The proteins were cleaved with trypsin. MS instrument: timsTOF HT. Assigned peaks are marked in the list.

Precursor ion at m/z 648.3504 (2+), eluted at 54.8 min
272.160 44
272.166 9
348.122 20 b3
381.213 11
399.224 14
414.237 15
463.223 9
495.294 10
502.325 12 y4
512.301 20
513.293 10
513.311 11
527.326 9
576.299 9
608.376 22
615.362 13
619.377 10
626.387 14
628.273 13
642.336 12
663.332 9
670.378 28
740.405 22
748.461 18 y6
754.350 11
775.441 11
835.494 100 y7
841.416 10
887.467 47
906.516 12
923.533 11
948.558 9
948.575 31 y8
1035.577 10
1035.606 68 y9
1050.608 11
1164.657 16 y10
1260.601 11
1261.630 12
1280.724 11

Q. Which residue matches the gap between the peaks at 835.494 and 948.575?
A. The step is 113.081; leucine or isoleucine (L/I) has residue mass 113.084 and matches it.

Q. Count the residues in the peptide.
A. The peptide has 11 residues.

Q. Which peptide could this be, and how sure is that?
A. MESISVFEIIK (high)